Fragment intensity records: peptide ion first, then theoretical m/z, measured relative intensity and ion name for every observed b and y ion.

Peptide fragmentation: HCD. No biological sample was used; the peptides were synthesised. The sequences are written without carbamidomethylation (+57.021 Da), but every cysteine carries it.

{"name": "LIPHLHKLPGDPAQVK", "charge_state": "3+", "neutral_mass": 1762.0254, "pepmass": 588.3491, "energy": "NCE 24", "mz_array": [227.175, 246.181, 271.668, 406.219, 420.266, 461.287, 462.761, 476.808, 525.335, 526.809, 542.330, 574.371, 611.359, 651.880, 657.357, 711.430, 714.378, 720.410, 759.433, 768.936, 808.967, 811.431, 839.525, 924.515, 952.609, 1052.610], "intensity_array": [20, 2, 1, 36, 4, 1, 4, 16, 1, 2, 24, 1, 7, 10, 1, 1, 3, 3, 1, 100, 2, 30, 1, 3, 4, 1], "annotation": ["b2", "y2", "y5 2+", "y8 2+", "b7 2+", "b4", "y9 2+", "b8 2+", "b9 2+", "y10 2+", "y5", "b5", "b11 2+", "y12 2+", "y6", "b6", "y7", "y13 2+", "b14 2+", "y14 2+", "b15 2+", "y8", "b7", "y9", "b8", "y10"]}

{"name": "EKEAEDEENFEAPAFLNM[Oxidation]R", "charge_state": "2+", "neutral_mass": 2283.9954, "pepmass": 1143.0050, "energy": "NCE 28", "mz_array": [175.119, 258.145, 322.154, 387.187, 436.197, 458.225, 549.281, 587.267, 696.350, 702.294, 767.387, 831.337, 864.440, 935.477, 960.379, 1064.519, 1074.422, 1078.484, 1211.588, 1221.491, 1325.631, 1350.533, 1421.570, 1454.673, 1583.716, 1698.743], "intensity_array": [6, 6, 5, 11, 19, 7, 18, 9, 15, 17, 5, 8, 100, 48, 11, 24, 9, 5, 15, 10, 13, 16, 21, 5, 4, 2], "annotation": ["y1", "b2", "y2", "b3", "y3", "b4", "y4", "b5", "y5", "b6", "y6", "b7", "y7", "y8", "b8", "y9", "b9", "y18 2+", "y10", "b10", "y11", "b11", "b12", "y12", "y13", "y14"]}

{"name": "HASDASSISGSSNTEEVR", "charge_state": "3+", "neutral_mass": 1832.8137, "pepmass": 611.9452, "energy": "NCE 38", "mz_array": [175.119, 209.103, 274.187, 285.119, 296.135, 403.230, 411.162, 428.693, 482.199, 532.273, 569.231, 633.320, 656.263, 747.363, 769.348, 834.395, 856.380, 913.401, 921.427, 978.449, 1065.481], "intensity_array": [53, 77, 58, 3, 12, 33, 58, 9, 55, 29, 30, 41, 90, 46, 13, 54, 3, 3, 34, 83, 100], "annotation": ["y1", "b2", "y2", "b6 2+", "b3", "y3", "b4", "b9 2+", "b5", "y4", "b6", "y5", "b7", "y6", "b8", "y7", "b9", "b10", "y8", "y9", "y10"]}

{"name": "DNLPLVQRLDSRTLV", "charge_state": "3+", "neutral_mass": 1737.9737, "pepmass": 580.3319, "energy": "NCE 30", "mz_array": [118.086, 230.077, 343.161, 480.285, 544.315, 575.351, 593.849, 650.391, 698.917, 755.459, 803.462], "intensity_array": [1, 35, 4, 1, 3, 5, 5, 11, 100, 8, 1], "annotation": ["y1", "b2", "b3", "y8 2+", "y9 2+", "y5", "y10 2+", "y11 2+", "y12 2+", "y13 2+", "y7"]}

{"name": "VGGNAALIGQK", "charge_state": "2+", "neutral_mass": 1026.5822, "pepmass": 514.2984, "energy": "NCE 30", "mz_array": [147.113, 157.097, 214.119, 275.171, 328.162, 332.193, 399.199, 445.277, 558.361, 629.398, 700.435, 814.478, 871.500, 928.521], "intensity_array": [32, 38, 14, 4, 10, 42, 14, 28, 30, 55, 34, 10, 31, 100], "annotation": ["y1", "b2", "b3", "y2", "b4", "y3", "b5", "y4", "y5", "y6", "y7", "y8", "y9", "y10"]}

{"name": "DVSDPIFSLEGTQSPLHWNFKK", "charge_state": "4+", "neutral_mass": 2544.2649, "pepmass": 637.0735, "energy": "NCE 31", "mz_array": [147.113, 215.103, 275.208, 302.135, 417.162, 422.276, 514.214, 535.301, 536.319, 562.298, 578.817, 627.298, 642.846, 693.370, 710.377, 721.881, 774.367, 786.402, 842.944, 859.457, 886.460, 959.994, 1016.536, 1069.594, 1156.626], "intensity_array": [39, 67, 12, 7, 12, 6, 24, 8, 11, 12, 23, 26, 7, 26, 50, 86, 29, 100, 29, 12, 58, 67, 10, 21, 10], "annotation": ["y1", "b2", "y2", "b3", "b4", "y3", "b5", "y8 2+", "y4", "y14 3+", "y9 2+", "b6", "y10 2+", "y11 2+", "y18 3+", "y12 2+", "b7", "y13 2+", "y14 2+", "y6", "y15 2+", "y16 2+", "y17 2+", "y8", "y9"]}

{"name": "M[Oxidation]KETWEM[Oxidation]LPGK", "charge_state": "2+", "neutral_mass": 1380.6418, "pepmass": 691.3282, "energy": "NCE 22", "mz_array": [147.113, 204.134, 276.138, 301.187, 405.180, 414.271, 484.696, 506.228, 541.238, 561.307, 589.765, 617.810, 690.349, 821.350, 876.428, 968.385, 977.476, 1081.469, 1106.519, 1178.522, 1234.614, 1235.543], "intensity_array": [7, 5, 41, 100, 33, 11, 2, 11, 3, 14, 3, 5, 27, 10, 20, 8, 39, 56, 52, 3, 2, 3], "annotation": ["y1", "y2", "b2", "y3", "b3", "y4", "b7 2+", "b4", "b8 2+", "y5", "b9 2+", "y10 2+", "y6", "b6", "y7", "b7", "y8", "b8", "y9", "b9", "y10", "b10"]}

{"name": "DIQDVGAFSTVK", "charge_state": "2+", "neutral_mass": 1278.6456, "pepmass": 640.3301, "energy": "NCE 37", "mz_array": [147.113, 229.118, 246.181, 347.229, 355.198, 357.177, 404.732, 434.261, 472.204, 571.272, 581.329, 628.294, 652.366, 699.331, 709.388, 808.456, 923.483, 1051.542], "intensity_array": [35, 57, 33, 34, 1, 24, 1, 57, 29, 2, 41, 1, 19, 1, 100, 31, 34, 11], "annotation": ["y1", "b2", "y2", "y3", "y7 2+", "b3", "y8 2+", "y4", "b4", "b5", "y5", "b6", "y6", "b7", "y7", "y8", "y9", "y10"]}

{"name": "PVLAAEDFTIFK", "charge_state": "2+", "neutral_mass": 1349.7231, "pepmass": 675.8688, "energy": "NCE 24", "mz_array": [147.113, 197.128, 294.181, 310.213, 381.250, 407.265, 452.287, 485.748, 508.313, 577.808, 581.329, 627.342, 655.381, 696.356, 770.408, 843.425, 899.451, 944.472, 970.488, 1041.525, 1057.556, 1154.609, 1204.625, 1253.678], "intensity_array": [7, 96, 16, 51, 32, 5, 12, 1, 5, 8, 5, 2, 10, 4, 10, 4, 24, 3, 50, 60, 2, 100, 1, 11], "annotation": ["y1", "b2", "y2", "b3", "b4", "y3", "b5", "y8 2+", "y4", "y10 2+", "b6", "y11 2+", "y5", "b7", "y6", "b8", "y7", "b9", "y8", "y9", "b10", "y10", "b11", "y11"]}

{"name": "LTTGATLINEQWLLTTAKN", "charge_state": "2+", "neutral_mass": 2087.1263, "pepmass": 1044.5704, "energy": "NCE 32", "mz_array": [133.061, 215.139, 261.156, 332.193, 433.241, 444.245, 534.288, 545.293, 647.372, 658.377, 760.456, 946.536, 1074.594, 1203.637, 1317.680, 1430.764, 1543.848, 1644.896], "intensity_array": [24, 49, 58, 27, 57, 43, 85, 43, 51, 18, 49, 38, 31, 27, 100, 70, 19, 22], "annotation": ["y1", "b2", "y2", "y3", "y4", "b5", "y5", "b6", "y6", "b7", "y7", "y8", "y9", "y10", "y11", "y12", "y13", "y14"]}